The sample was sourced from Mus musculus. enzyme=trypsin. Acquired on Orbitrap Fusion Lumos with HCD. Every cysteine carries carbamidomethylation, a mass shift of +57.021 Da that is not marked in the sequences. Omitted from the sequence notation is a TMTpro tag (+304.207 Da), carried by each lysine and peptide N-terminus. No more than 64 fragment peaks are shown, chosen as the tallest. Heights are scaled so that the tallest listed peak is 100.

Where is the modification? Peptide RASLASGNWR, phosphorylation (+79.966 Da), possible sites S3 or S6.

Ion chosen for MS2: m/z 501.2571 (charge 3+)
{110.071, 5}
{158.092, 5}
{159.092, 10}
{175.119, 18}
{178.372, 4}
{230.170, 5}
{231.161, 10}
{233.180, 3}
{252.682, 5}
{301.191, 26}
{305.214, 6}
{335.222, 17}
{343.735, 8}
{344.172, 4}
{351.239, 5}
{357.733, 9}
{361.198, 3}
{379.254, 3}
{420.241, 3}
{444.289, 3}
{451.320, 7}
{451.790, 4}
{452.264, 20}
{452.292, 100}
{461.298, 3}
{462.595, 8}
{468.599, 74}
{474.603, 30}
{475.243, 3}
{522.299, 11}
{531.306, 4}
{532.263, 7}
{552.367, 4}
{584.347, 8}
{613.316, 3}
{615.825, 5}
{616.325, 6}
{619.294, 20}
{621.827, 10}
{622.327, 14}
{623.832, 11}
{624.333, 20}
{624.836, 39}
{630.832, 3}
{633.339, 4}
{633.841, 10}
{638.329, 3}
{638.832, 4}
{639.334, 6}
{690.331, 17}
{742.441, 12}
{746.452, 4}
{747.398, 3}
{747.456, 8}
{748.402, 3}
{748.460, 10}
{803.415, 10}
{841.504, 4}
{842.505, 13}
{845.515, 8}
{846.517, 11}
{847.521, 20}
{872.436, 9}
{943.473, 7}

Fits S3, not S6: y5 at 619.294, y6 at 690.331 and y7 at 803.415. The position is S3, as in RAS(ph)LASGNWR.

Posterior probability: 99%
Peak identities: precursor-H3PO4+++ 468.60, b3-H3PO4++ 301.19, y5 619.29, y1 175.12, y6 690.33, b8-H3PO4++ 522.30, W immonium 159.09, b1++ 231.16, y7 803.42, y8-H3PO4 872.44, b4-H3PO4++ 357.73, y4 532.26, y9-H3PO4 943.47, tag ion 305.21, y1-NH3 158.09, y2-NH3 344.17, y2 361.20, y3 475.24